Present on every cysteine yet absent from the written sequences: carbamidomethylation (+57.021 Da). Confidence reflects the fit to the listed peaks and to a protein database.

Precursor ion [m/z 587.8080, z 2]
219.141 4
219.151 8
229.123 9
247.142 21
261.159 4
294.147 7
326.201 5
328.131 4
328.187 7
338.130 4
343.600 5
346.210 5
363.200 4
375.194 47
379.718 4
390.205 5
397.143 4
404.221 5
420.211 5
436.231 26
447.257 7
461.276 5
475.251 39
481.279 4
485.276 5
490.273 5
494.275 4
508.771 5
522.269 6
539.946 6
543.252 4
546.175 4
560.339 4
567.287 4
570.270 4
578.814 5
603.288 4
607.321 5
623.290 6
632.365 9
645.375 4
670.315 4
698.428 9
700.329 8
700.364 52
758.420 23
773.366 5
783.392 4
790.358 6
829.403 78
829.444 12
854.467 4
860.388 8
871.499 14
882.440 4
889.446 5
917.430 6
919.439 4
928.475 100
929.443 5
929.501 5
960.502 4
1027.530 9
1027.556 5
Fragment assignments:
375.194,y3
294.147,y5++
700.364,y6
829.403,y7
928.475,y8
1027.530,y9
247.142,b2
346.210,b3
475.251,b4
1027.556,b9
219.151,a2
447.257,a4
578.814,precursor-H2O++
328.187,internal VVE
Leading candidate: FVVELPDARE
Reliability: 99%
Modified residues: none
Calculated mass: 1173.6030 Da
Precursor error: -1.3 ppm
Explained intensity: 56%
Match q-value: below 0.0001
Protein match: histidine kinase (chvG, A0A0H3C4S8)
Position in protein: 525-534
Species: Caulobacter vibrioides

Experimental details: The origin of the sample is Caulobacter vibrioides NA1000. Recorded for this sample: strain: NA1000; medium: PYE. Digestion enzyme: trypsin. Mass spectrometer used: timsTOF Pro.